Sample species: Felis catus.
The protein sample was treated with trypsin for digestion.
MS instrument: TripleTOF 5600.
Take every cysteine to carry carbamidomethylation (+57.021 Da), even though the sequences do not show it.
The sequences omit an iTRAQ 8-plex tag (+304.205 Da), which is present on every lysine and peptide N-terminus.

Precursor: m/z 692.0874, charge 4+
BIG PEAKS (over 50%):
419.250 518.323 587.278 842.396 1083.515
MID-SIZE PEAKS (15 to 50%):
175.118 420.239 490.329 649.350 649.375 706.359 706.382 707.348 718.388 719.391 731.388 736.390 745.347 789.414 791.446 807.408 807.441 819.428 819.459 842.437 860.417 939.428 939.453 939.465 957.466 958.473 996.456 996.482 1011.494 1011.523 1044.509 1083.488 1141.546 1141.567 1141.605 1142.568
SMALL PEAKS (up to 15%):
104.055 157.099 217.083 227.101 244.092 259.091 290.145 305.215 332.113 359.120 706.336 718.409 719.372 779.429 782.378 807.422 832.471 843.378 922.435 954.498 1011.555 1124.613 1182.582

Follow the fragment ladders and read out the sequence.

The uncharged mass of the precursor at m/z 692.0874 (4+) is 2764.320 Da.

y ladder from the C-terminus, baseline water + proton = 19.018:
y1 175.118: +156.100 = R
y2 290.145: +115.027 = D
y? 587.278: +297.133 = a stretch of undetermined residues
y? 745.347: +158.069 = possibly A + S, or G + T (order not shown)
y? 842.396: +97.049 = P
y? 939.453: +97.057 = P
y? 996.482: +57.029 = G
y? 1083.515: +87.033 = S
y? 1182.582: +99.067 = V
Remainder from the last y ion to MH+: 1582.75 = a stretch of undetermined residues

The b series goes from the N-terminus, and its starting value is a proton (1.007):
b1 419.250: +418.243 = N with the terminal +304.21
b2 518.323: +99.073 = V
b3 649.375: +131.052 = M
b4 736.390: +87.015 = S
b5 807.441: +71.051 = A
b6 954.498: +147.057 = F
b7 1011.523: +57.025 = G
b8 1124.613: +113.090 = L/I

Given the precursor mass, the b ion at 1124.613 and the y ion at 1182.582 break bonds that are 459.14 apart: a stretch of undetermined residues

Result: NVMSAFGL<gap 459.14>VSGPP<gap 158.069><gap 297.133>DR, incomplete where a mass is shown. Mass does not tell L from I, so L stands for either.

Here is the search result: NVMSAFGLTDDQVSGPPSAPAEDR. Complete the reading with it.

TDDQ accounts for the 459.14 gap (calc. 459.160).
SA accounts for the 158.069 gap (calc. 158.069).
PAE accounts for the 297.133 gap (calc. 297.132).
Its calculated mass is 2764.328 Da, and the precursor gives 2764.320.

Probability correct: 99%
Ions assigned:
imm. M 104.06
y1 175.12
int(TD) 217.08
int(DQ) 244.09
y2 290.15
tag ion 305.22
int(DDQ) 359.12
b1 419.25
a2 490.33
b2 518.32
y5 587.28
b3 649.38
b4-H2O 718.39
b4-NH3 719.37
b4 736.39
y7 745.35
b5-H2O 789.41
b5 807.44
y8 842.40
y9-NH3 922.44
y9 939.45
b6 954.50
y10 996.48
b7 1011.52
y11 1083.52
b8 1124.61
y12 1182.58